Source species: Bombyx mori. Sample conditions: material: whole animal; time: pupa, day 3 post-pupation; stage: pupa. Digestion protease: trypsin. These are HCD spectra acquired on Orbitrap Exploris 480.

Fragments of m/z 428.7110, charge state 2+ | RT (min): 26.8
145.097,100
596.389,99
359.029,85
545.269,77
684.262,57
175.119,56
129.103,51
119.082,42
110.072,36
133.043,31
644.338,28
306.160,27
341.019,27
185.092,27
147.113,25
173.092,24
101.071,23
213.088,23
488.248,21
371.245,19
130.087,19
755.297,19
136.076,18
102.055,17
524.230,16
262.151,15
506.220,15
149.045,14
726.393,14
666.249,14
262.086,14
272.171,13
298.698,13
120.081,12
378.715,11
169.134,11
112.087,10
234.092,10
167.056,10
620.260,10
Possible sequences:
1) DPVGPESR (99%)
Formula: C35H57N11O14 | Calculated monoisotopic mass: 855.4086 Da | Mass error: -1.4 ppm | Matched intensity: 24% | Cleavages seen: 5 of 7 | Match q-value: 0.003 | Specificity: one end was not made by the enzyme
Matched peaks:
145.097,100 = ?
596.389,99 = ?
359.029,85 = ?
545.269,77 = y5+
684.262,57 = ?
175.119,56 = y1+
129.103,51 = ?
119.082,42 = ?
110.072,36 = ?
133.043,31 = ?
644.338,28 = y6+
306.160,27 = ?
341.019,27 = ?
185.092,27 = a2+
147.113,25 = ?
173.092,24 = ?
101.071,23 = ?
213.088,23 = b2+
488.248,21 = y4+
371.245,19 = ?
130.087,19 = ?
755.297,19 = ?
136.076,18 = ?
102.055,17 = immonium E
524.230,16 = ?
262.151,15 = y2+
506.220,15 = ?
149.045,14 = ?
726.393,14 = ?
666.249,14 = ?
262.086,14 = ?
272.171,13 = ?
298.698,13 = ?
120.081,12 = ?
378.715,11 = ?
169.134,11 = ?
112.087,10 = immonium R-NH3
234.092,10 = ?
167.056,10 = ?
620.260,10 = ?